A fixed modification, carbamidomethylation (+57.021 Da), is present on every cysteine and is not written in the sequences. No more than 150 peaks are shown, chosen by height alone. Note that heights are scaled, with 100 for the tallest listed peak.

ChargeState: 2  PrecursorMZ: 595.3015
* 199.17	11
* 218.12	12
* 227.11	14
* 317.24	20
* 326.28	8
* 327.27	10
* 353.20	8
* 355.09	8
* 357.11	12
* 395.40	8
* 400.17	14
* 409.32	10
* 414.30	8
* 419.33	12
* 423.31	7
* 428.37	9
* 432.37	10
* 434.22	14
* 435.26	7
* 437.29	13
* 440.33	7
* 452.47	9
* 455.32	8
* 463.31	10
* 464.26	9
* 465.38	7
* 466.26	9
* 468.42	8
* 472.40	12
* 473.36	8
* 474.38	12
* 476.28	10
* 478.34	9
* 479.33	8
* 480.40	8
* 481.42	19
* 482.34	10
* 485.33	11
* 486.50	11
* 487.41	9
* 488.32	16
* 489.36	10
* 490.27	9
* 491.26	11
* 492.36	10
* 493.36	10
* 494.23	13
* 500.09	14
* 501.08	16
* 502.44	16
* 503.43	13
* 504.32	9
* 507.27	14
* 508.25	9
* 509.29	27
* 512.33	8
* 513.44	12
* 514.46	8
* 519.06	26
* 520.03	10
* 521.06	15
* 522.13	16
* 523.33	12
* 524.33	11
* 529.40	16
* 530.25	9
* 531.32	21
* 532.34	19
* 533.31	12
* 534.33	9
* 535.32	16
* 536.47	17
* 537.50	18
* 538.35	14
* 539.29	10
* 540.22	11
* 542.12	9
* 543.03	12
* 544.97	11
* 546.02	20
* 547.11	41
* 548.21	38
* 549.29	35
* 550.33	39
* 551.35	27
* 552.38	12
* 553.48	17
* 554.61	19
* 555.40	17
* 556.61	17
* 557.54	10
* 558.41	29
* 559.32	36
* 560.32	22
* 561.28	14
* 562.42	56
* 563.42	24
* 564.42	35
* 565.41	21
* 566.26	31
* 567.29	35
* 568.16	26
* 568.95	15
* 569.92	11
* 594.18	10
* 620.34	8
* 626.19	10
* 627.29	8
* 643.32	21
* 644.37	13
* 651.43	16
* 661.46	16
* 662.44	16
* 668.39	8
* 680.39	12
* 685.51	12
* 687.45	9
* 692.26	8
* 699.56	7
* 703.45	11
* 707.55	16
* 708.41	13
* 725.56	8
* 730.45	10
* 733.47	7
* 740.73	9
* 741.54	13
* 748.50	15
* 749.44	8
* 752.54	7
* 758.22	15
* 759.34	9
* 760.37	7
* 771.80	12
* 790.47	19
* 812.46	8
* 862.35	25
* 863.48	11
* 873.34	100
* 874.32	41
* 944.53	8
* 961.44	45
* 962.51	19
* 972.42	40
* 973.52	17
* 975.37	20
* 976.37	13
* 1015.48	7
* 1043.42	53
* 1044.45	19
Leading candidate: S[Formyl]AGRFPNDVAK, probability 55% / [Formyl]-SAGRFPNDVAK, probability 30%
The doubt is over which residue is modified.
Observed mass: 1188.588 Da
Annotated peaks, taking the likeliest candidate: 218.12: y2, 317.24: y3, 400.17: b4, 547.11: b5, 643.32: y6, 758.22: b7, 759.34: b7 iso1, 873.34: b8, 874.32: b8 iso1, 972.42: b9, 973.52: b9 iso1, 1015.48: a10, 1043.42: b10, 1044.45: b10 iso1

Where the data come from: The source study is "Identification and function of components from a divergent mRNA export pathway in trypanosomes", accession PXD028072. Taxonomy: Trypanosoma cruzi Dm28c. The protease used was trypsin. Spectra were acquired on LTQ Orbitrap XL ETD. MS2 resolution: low (0.5 m/z tolerance).